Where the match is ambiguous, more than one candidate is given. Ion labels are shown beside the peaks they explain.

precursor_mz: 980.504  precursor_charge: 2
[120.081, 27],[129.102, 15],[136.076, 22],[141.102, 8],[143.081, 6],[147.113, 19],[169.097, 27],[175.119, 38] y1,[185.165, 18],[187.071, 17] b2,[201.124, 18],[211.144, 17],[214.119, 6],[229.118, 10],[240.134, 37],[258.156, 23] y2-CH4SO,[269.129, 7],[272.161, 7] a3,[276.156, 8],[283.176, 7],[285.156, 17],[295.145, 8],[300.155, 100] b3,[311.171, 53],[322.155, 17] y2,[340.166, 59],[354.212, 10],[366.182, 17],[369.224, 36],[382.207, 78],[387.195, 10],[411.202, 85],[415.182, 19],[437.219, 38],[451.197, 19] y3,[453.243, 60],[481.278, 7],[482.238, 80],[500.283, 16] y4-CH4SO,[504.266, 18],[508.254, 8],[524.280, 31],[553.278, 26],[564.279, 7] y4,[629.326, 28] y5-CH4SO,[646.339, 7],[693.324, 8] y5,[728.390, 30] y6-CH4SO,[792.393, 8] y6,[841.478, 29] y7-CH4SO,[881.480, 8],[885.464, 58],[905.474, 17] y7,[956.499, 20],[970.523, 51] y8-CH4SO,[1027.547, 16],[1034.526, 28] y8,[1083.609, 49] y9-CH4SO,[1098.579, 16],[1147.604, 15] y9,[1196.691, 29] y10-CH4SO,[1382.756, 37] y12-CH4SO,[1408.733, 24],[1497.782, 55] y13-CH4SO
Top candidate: ADLVDGELLELVEIEM[Oxidation]R (near certain, 99%)
Modifications: oxidation on M16
Calculated monoisotopic mass: 1958.9871 Da
Precursor neutral mass: 1958.993 Da
Order not shown by the fragments: A1-D2, V4-L8

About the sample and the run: Species in the dataset: Spodoptera frugiperda and Trichoplusia ni. Conditions of this sample: strain: Sf21; material: cells; extract: tryptic peptides, high pH reversed-phase prefractionated; method: MaxQuant Andromeda peak list, HCD FTMS. Proteolytic enzyme: trypsin. Note that fragments of known charge are reported as if singly charged.